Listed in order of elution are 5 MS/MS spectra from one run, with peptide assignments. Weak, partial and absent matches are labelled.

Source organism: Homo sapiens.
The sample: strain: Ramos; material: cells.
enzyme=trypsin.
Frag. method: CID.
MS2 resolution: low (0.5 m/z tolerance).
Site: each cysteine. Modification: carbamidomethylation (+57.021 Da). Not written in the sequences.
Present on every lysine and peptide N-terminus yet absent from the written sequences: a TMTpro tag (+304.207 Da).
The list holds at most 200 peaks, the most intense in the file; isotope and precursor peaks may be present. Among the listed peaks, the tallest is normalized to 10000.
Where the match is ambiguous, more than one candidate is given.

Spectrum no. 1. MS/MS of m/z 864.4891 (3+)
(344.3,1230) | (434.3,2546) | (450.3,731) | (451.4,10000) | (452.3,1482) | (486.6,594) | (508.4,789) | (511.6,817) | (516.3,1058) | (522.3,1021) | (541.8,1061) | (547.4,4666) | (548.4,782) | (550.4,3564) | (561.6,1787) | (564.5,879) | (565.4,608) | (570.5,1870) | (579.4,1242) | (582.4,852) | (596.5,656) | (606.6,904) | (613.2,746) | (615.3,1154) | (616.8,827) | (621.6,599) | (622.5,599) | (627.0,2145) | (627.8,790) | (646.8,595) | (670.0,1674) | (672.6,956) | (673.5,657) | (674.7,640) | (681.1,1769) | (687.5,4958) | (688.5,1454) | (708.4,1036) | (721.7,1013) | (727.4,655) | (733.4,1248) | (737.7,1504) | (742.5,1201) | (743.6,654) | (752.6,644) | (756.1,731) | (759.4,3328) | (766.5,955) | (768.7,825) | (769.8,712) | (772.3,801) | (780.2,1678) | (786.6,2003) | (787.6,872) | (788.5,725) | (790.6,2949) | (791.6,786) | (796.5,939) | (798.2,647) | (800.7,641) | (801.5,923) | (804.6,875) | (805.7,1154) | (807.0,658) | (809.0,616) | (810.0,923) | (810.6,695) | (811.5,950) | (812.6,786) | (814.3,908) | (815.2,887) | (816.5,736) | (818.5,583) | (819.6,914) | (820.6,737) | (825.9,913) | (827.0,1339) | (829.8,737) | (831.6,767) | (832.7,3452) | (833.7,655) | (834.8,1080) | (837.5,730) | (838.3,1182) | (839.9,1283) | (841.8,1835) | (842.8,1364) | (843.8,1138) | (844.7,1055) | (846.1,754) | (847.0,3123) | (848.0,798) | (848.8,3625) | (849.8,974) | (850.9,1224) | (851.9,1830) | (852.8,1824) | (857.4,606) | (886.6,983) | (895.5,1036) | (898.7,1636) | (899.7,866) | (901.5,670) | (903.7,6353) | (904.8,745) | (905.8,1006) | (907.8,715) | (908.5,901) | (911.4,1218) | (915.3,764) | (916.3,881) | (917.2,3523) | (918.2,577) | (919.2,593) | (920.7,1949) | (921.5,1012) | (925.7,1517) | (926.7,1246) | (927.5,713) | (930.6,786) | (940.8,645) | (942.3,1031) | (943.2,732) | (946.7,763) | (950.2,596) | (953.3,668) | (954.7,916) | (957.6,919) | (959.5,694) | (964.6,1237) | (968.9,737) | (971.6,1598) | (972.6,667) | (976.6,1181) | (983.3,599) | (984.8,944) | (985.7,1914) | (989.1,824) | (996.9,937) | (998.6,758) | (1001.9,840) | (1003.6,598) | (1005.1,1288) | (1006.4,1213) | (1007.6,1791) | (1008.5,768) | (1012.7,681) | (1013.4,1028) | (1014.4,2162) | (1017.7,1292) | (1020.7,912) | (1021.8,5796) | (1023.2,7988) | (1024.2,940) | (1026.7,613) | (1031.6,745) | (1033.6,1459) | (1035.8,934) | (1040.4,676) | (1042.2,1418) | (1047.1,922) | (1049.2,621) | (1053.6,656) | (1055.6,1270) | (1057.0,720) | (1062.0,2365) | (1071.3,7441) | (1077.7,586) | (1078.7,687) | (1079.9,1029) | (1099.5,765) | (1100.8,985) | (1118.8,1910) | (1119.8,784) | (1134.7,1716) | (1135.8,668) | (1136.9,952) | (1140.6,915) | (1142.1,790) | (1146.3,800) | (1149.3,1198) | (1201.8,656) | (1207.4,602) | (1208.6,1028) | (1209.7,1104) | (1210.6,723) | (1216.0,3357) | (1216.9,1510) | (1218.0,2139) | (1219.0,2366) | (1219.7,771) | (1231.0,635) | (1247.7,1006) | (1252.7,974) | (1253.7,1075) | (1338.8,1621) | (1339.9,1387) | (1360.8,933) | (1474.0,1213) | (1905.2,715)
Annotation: {"451.4": "y1", "550.4": "y2", "687.5": "y3", "786.6": "y4", "971.6": "y6", "1118.8": "y7", "1474.0": "y10", "831.6": "y12²⁺", "917.2": "y14²⁺", "1023.2": "y16²⁺", "1079.9": "y17²⁺", "434.3": "b1", "547.4": "b2", "759.4": "b4", "816.5": "b5", "930.6": "b6", "1031.6": "b7", "1247.7": "b9", "1360.8": "b10", "681.1": "b10²⁺", "903.7": "b14²⁺", "1905.2": "b15", "1021.8": "b16²⁺", "1071.3": "b17²⁺", "737.7": "y10²⁺ or b11²⁺", "452.3": "y1 13C", "548.4": "b2 13C", "688.5": "y3 13C", "787.6": "y4 13C", "972.6": "y6 13C", "1119.8": "y7 13C"}
Likeliest peptide: EIPN[+0.9840]GNTSELIFNAVHVK
Assignment confidence: 95%
Modified residues: deamidation on N4
Calculated mass: 2590.4252 Da
Precursor error: +7.8 ppm
Observed mass: 2590.445 Da

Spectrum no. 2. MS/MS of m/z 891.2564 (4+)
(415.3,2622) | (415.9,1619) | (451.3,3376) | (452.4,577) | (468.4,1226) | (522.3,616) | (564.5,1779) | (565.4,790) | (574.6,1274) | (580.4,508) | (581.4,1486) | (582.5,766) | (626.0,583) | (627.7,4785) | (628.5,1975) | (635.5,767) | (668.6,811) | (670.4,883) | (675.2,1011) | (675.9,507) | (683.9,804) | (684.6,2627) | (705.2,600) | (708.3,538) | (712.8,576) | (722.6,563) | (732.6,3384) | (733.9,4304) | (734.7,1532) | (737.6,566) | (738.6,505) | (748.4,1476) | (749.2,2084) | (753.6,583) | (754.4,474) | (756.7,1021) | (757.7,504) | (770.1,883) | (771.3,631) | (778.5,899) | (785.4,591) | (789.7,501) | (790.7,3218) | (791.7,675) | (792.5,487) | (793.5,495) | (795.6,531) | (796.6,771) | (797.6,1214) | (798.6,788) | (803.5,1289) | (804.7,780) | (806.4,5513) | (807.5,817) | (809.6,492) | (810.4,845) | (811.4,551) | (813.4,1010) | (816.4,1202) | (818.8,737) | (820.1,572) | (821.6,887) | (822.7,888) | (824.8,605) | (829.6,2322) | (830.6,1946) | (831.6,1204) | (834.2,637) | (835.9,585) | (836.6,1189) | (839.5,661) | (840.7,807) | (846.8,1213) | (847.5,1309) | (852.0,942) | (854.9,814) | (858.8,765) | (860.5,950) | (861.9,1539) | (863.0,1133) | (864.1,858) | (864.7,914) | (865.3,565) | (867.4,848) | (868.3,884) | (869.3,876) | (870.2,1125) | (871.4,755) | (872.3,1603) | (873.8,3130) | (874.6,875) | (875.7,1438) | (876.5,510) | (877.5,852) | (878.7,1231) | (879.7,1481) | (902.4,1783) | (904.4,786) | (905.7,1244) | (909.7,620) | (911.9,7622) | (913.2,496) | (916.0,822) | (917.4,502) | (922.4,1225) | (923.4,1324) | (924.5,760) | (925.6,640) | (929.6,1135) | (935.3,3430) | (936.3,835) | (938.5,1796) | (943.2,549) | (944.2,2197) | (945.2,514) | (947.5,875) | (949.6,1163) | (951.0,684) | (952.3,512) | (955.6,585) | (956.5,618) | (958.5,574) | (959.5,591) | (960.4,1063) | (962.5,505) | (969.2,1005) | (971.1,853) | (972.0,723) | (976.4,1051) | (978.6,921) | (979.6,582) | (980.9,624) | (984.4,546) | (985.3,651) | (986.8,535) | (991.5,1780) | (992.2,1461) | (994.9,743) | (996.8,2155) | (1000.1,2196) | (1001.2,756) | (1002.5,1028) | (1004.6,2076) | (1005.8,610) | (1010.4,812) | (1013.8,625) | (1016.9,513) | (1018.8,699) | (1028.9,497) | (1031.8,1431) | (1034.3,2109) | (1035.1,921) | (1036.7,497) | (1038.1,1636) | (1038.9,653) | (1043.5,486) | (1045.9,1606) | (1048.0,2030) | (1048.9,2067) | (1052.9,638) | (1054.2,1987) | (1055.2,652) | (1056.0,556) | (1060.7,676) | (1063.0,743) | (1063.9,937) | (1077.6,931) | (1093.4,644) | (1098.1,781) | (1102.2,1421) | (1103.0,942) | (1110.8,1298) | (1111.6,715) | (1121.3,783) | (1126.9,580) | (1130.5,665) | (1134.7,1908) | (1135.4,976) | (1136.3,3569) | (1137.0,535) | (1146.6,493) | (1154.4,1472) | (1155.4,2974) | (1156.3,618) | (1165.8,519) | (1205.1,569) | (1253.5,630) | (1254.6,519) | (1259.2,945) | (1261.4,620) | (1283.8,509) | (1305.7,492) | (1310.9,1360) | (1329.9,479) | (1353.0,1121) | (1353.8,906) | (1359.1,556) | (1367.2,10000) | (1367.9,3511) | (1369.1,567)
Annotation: {"451.3": "y1", "564.5": "y2", "635.5": "y3", "732.6": "y4", "829.6": "y5", "877.5": "y13²⁺", "935.3": "y14²⁺", "1154.4": "y18²⁺", "468.4": "b1", "684.6": "b9²⁺", "733.9": "b10²⁺", "790.7": "b11²⁺", "969.2": "b14²⁺", "1155.4": "b17²⁺", "873.8": "b20³⁺", "1367.2": "b21²⁺", "911.9": "b21³⁺", "452.4": "y1 13C", "565.4": "y2 13C"}
Likeliest peptide: YRGSEIEDLVLLDEESRPVNLPPALK via the M+1 peak
Assignment confidence: 99%
Modified residues: only the fixed ones
Calculated mass: 3559.9747 Da
Observed mass: 3560.996 Da (M+1 peak)

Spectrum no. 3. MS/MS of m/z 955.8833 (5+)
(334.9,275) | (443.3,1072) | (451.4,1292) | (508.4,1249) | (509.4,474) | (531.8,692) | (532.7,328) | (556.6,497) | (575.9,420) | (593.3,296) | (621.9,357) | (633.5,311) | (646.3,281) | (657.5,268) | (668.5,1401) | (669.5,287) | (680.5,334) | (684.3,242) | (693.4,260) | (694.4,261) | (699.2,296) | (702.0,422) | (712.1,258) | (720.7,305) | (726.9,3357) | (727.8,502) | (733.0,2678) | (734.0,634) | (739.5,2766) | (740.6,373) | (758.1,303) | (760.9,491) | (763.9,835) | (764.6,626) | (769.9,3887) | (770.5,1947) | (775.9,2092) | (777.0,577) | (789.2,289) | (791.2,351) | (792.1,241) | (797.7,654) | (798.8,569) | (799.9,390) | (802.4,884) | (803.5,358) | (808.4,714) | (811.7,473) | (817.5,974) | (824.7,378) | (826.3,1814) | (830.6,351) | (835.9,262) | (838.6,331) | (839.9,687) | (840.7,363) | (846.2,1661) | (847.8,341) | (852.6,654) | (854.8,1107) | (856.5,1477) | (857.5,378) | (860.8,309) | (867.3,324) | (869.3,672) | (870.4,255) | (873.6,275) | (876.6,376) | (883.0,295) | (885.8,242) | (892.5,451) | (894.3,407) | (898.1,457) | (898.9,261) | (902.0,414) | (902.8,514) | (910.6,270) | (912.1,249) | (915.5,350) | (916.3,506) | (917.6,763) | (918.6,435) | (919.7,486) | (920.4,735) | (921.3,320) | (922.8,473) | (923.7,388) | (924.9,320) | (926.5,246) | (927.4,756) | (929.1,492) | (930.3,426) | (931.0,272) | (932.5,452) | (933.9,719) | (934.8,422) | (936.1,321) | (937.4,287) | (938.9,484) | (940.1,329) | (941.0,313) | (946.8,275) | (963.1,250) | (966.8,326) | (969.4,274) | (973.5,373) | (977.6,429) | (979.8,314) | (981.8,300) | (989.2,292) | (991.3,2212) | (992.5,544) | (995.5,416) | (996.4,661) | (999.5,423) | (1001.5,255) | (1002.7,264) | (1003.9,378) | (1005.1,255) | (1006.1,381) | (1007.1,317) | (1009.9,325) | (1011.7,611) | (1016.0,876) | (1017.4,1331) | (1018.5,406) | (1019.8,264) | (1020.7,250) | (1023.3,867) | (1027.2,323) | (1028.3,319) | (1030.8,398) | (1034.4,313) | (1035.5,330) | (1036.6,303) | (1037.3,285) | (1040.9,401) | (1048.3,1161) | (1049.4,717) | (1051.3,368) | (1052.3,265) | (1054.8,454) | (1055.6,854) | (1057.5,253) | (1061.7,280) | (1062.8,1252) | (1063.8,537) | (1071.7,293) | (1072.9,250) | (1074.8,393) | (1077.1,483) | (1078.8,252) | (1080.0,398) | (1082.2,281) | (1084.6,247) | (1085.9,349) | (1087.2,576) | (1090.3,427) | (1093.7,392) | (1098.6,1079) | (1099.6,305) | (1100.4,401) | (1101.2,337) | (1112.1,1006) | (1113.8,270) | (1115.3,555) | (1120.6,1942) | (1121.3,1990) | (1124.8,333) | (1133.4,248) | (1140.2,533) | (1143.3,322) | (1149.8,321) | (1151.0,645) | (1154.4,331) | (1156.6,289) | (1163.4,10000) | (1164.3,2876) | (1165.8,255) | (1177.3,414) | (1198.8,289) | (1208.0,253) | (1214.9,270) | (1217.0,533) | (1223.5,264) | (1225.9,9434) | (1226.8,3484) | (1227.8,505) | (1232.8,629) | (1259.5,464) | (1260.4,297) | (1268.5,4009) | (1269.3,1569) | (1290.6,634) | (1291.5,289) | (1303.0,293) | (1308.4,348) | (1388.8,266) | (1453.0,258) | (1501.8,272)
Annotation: {"451.4": "y1", "508.4": "y2", "668.5": "y3", "739.5": "y4", "852.6": "y5", "1062.8": "y7", "1149.8": "y8", "769.9": "y12²⁺", "854.8": "y14²⁺", "1120.6": "y19²⁺", "1225.9": "y21²⁺", "443.3": "b5²⁺", "826.3": "b11²⁺", "991.3": "b15²⁺", "1048.3": "b16²⁺", "1098.6": "b17²⁺", "1163.4": "b18²⁺", "1268.5": "b20²⁺", "509.4": "y2 13C", "669.5": "y3 13C", "740.6": "y4 13C", "1063.8": "y7 13C"}
Likeliest peptide: TRPLIPEMCFTSGGENTEPLPANSYIGDDGTSPLIACGK via the M+1 peak
Assignment confidence: 65%
Next best: TRPLIPEMCFTSGGEN[+0.9840]TEPLPANSYIGDDGTSPLIACGK [20%]; TRPLIPEMCFTSGGENTEPLPAN[+0.9840]SYIGDDGTSPLIACGK [10%]
The 1 Da shift has two readings: isotope or deamidation.
Observed mass: 4774.380 Da (M+1 peak)

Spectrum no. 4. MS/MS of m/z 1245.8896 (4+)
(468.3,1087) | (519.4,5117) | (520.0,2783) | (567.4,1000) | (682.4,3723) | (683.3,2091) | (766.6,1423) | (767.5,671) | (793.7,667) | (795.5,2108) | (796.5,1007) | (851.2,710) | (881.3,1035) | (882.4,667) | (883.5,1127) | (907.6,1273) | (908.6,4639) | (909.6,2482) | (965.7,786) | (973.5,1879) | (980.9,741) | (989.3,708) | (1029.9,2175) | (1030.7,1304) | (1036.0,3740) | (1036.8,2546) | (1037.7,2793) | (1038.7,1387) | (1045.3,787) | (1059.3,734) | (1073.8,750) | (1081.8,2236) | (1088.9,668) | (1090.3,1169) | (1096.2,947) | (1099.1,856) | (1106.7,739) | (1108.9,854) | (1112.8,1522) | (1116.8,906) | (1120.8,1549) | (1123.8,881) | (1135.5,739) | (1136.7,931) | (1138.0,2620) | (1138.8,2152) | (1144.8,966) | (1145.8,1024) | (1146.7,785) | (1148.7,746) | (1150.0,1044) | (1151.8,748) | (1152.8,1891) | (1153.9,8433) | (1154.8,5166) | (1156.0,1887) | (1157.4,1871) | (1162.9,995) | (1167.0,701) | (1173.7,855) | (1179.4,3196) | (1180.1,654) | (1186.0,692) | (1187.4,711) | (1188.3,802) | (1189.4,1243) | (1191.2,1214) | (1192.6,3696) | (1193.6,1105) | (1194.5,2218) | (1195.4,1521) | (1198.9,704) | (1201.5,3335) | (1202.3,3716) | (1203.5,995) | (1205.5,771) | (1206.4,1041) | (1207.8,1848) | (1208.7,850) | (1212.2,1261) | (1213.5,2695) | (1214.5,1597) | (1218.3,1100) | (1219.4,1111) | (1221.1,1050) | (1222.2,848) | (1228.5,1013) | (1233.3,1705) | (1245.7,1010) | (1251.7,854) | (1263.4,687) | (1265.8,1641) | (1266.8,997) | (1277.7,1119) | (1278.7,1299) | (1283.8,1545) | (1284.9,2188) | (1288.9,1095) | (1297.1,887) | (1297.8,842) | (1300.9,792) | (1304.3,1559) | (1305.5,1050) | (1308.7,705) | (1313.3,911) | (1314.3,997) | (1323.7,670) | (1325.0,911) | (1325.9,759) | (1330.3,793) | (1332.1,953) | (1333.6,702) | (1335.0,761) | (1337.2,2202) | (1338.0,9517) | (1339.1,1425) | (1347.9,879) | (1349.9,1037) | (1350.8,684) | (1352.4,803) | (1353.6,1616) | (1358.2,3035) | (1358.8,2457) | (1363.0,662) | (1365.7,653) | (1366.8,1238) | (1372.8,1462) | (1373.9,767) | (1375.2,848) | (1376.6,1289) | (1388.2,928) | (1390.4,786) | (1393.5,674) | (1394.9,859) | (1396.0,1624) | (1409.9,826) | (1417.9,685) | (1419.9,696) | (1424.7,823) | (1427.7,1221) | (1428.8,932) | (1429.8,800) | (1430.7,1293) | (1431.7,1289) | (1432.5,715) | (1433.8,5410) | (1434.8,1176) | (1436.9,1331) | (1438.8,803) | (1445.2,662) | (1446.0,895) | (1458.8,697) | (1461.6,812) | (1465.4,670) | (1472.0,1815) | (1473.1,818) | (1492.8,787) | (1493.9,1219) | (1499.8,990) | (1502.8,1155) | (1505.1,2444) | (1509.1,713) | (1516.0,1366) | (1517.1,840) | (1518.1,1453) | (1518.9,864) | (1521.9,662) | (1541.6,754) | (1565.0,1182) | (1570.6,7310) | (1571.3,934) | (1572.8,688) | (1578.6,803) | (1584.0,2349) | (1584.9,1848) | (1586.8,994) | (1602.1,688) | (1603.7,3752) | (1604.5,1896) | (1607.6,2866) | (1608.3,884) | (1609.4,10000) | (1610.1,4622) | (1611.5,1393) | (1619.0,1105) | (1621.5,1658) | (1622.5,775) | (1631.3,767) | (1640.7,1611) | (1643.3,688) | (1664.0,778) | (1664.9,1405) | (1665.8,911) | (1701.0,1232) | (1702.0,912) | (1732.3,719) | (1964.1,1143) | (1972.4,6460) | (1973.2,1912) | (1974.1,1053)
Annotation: {"1037.7": "y6", "519.4": "y6²⁺", "1152.8": "y7", "1265.8": "y8", "1516.0": "y10", "1586.8": "y11", "1701.0": "y12", "851.2": "y12²⁺", "989.3": "y14²⁺", "1153.9": "y18²⁺", "1417.9": "y23²⁺", "1461.6": "y24²⁺", "1518.1": "y25²⁺", "468.3": "b1", "567.4": "b2", "682.4": "b3", "795.5": "b4", "908.6": "b5", "1283.8": "b8", "1337.2": "b20²⁺", "1372.8": "b21²⁺", "1202.3": "y19-H2O²⁺", "683.3": "b3 13C", "796.5": "b4 13C", "909.6": "b5 13C", "1038.7": "y6 13C", "1266.8": "y8 13C", "1517.1": "y10 13C", "1702.0": "y12 13C"}
Likeliest peptide: YVDILPYDYNRVELSEINGDAGSNYINASYIDGFKEPR via the M+2 peak
Assignment confidence: 60%
Next best: YVDILPYDYN[+0.9840]RVELSEINGDAGSNYINASYIDGFKEPR via the M+1 peak [15%]; YVDILPYDYNRVELSEIN[+0.9840]GDAGSNYINASYIDGFKEPR via the M+1 peak [5%]; YVDILPYDYNRVELSEINGDAGSN[+0.9840]YINASYIDGFKEPR via the M+1 peak [5%]
The 1 Da shift has two readings: isotope or deamidation.
Observed mass: 4979.529 Da (M+2 peak)

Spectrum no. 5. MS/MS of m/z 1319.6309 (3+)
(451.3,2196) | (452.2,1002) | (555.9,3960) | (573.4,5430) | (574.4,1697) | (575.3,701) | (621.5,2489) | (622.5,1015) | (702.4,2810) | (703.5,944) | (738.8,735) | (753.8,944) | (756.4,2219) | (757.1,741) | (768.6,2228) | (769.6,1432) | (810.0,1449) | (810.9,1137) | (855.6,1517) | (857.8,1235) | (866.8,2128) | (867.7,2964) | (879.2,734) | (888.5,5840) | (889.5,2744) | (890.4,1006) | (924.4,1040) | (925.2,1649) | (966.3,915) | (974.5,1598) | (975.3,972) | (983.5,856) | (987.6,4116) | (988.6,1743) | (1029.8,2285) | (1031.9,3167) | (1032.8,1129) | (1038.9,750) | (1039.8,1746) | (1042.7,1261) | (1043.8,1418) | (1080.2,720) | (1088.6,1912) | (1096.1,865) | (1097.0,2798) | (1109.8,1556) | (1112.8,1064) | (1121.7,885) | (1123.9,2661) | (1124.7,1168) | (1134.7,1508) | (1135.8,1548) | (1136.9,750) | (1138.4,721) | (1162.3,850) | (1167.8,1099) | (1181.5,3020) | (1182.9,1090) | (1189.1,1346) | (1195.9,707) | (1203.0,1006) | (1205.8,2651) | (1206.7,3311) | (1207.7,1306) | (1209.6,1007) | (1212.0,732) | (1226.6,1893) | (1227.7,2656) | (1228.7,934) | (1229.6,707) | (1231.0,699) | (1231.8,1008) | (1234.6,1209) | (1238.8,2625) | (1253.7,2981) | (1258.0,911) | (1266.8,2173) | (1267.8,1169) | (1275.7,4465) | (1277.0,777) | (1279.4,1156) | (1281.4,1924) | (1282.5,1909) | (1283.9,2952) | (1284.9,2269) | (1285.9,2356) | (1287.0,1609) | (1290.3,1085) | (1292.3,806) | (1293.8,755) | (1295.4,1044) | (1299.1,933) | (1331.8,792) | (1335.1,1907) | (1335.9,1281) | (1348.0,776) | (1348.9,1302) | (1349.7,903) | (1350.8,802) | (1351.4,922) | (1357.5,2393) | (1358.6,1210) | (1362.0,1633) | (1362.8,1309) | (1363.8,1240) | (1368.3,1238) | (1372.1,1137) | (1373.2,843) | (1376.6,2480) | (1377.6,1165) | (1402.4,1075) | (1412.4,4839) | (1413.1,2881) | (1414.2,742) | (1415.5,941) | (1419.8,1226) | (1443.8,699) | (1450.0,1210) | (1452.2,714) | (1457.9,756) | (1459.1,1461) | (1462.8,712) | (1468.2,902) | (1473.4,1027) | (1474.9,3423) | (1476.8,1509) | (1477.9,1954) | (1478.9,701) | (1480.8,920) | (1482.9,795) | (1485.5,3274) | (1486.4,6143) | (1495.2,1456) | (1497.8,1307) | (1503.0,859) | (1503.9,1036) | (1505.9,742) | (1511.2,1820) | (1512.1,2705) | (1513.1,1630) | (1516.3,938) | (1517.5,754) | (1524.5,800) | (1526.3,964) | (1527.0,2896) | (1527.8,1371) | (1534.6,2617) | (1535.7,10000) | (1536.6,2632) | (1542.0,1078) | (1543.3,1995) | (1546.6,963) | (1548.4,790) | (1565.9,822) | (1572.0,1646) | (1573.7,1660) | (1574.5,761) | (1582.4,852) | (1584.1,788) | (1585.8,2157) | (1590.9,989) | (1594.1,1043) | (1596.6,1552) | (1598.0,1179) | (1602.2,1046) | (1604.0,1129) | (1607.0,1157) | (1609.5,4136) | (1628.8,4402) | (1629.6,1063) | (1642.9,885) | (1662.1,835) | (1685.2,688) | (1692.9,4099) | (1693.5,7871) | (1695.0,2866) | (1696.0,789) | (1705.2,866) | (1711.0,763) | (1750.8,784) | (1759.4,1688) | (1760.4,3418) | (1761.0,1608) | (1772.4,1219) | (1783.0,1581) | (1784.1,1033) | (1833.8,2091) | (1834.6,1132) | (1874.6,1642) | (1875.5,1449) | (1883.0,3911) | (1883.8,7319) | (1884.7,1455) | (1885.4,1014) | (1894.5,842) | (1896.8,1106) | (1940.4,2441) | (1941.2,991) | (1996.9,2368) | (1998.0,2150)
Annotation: {"573.4": "y5", "702.4": "y6", "888.5": "y7", "987.6": "y8", "1134.7": "y9", "1711.0": "y14", "1042.7": "b7", "738.8": "b11²⁺", "1031.9": "b16²⁺", "1088.6": "b17²⁺", "1181.5": "b19²⁺", "1238.8": "b20²⁺", "1412.4": "b23²⁺", "1485.5": "b24²⁺", "1535.7": "b25²⁺", "1692.9": "b27²⁺", "1883.0": "b31-H2O²⁺", "1205.8": "y10 or b8", "1376.6": "y24²⁺ or b22²⁺", "574.4": "y5 13C", "703.5": "y6 13C", "889.5": "y7 13C", "988.6": "y8 13C"}
Likeliest peptide: HAQGGTWYGVDINN[+0.9840]EDIADNFEAFVWEPAMVR
Assignment confidence: 35%
Next best: HAQGGTWYGVDIN[+0.9840]NEDIADNFEAFVWEPAMVR [30%]; HAQ[+0.9840]GGTWYGVDINNEDIADNFEAFVWEPAMVR [25%]
The site of the modification is ambiguous.
Observed mass: 3955.871 Da